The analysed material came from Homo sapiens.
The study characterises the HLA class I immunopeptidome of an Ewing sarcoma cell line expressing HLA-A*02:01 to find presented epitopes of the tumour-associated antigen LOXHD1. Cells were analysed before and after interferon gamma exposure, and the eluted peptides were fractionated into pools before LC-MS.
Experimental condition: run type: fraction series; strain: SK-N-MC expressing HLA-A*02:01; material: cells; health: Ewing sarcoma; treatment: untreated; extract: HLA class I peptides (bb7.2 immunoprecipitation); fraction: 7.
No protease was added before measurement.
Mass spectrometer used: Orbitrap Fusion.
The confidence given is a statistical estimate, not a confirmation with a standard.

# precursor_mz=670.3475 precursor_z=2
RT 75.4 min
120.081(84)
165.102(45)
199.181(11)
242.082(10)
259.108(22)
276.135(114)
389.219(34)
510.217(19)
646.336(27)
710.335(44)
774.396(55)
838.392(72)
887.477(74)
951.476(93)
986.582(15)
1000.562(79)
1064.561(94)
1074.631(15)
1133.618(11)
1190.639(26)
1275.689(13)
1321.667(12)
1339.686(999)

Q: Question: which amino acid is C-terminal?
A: Methionine, M.

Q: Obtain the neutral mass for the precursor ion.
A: 1338.680 Da, which is the difference m/z − 1.00728 multiplied by 2.

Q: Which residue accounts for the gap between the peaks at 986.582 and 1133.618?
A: The match is methionine (M) with oxidation: gap 147.036, residue mass 147.035.

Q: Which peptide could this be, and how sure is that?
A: FQIIQSIRM(+15.99)GM
Chance of being right: 99%

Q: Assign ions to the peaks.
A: Imm-F 120.081, b2-NH3 259.108, b2 276.135, b3 389.219, y4 510.217, y6-CH4SO 646.336, y6 710.335, y7-CH4SO 774.396, y7 838.392, y8-CH4SO 887.477, y8 951.476, b8 986.582, y9-CH4SO 1000.562, y9 1064.561, b9 1133.618, b10 1190.639, prec 1339.686